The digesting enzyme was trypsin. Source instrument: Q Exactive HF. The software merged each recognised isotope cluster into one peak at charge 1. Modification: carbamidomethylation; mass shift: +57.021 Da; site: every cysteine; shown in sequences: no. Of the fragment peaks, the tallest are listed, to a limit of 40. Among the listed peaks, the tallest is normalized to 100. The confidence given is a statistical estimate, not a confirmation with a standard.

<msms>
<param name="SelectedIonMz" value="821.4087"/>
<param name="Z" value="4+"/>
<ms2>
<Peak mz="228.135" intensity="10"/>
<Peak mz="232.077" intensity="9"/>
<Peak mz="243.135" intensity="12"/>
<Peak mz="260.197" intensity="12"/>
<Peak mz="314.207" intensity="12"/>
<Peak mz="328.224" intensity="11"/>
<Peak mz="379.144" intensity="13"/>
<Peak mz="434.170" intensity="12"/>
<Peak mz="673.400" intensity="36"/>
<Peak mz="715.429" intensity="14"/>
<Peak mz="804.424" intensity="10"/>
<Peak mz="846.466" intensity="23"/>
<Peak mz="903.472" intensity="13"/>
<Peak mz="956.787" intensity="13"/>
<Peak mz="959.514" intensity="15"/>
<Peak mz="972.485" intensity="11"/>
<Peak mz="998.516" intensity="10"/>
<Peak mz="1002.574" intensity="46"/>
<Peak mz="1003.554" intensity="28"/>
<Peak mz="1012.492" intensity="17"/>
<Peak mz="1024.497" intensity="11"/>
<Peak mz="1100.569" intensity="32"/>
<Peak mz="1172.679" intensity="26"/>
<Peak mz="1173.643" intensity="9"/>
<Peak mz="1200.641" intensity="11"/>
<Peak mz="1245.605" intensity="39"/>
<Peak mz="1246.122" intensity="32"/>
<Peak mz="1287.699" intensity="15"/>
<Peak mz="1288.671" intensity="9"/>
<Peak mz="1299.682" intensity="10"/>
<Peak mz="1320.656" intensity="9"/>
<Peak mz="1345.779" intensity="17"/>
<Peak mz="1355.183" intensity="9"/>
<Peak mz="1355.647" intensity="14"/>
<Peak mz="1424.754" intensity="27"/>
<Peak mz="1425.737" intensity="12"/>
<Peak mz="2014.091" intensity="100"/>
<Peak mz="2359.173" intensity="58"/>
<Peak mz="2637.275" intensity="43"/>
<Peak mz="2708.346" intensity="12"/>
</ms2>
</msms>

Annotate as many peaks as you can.
m/z 260.197: y2
m/z 715.429: y6
m/z 846.466: y7
m/z 1002.574: y9
m/z 1172.679: y11
m/z 1287.699: y12
m/z 1424.754: y13
m/z 2014.091: y18
m/z 2359.173: y21
m/z 1245.605: y22(2+)
m/z 2637.275: y23
m/z 2708.346: y24
m/z 956.787: y25(3+)
m/z 314.207: b3
m/z 228.135: int VQ
m/z 232.077: int CA
m/z 243.135: int EI
m/z 379.144: int CAF
m/z 434.170: int TTCA

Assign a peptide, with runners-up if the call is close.
IVTTCAFMCNAPLHEIHDGIGVMVQEVLK [very high]

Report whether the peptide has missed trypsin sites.
No missed cleavages.

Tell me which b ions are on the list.
b3.